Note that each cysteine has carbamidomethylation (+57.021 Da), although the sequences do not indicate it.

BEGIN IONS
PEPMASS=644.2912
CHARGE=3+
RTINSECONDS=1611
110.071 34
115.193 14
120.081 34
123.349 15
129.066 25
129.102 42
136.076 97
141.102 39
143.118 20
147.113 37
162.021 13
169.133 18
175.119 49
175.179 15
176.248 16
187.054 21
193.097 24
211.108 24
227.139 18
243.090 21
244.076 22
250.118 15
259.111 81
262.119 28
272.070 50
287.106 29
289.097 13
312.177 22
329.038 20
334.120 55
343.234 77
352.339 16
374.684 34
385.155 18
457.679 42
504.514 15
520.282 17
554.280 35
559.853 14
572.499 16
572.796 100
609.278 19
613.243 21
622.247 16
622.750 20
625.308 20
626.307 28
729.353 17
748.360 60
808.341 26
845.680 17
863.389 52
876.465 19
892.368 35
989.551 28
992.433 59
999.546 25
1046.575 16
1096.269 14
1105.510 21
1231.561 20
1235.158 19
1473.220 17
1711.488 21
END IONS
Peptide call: QCIFNYLEN(+0.98)GHNQHR (confidence 99%)
Formula: C82H119N27O26S
Theoretical neutral mass: 1929.8540 Da
Precursor error: -1.2 ppm
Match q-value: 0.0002
Precursor neutral mass: 1929.852 Da
Residues the ladder does not order: Q1-C2, I3-Y6, G10-H11, N12-Q13
Peaks accounted for: 136.076: Imm-Y | 748.360: y6 | 992.433: y8 | 863.389: y7 | 272.070: b2-NH3 | 175.119: y1 | 554.280: y4 | 374.684: y6^2+ | 120.081: Imm-F | 110.071: Imm-H | 808.341: b6-H2O | 312.177: y2 | 1105.510: y9 | 385.155: b3-NH3 | 289.097: b2

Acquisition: The protein sample was treated with trypsin for digestion. Data were collected on Q Exactive.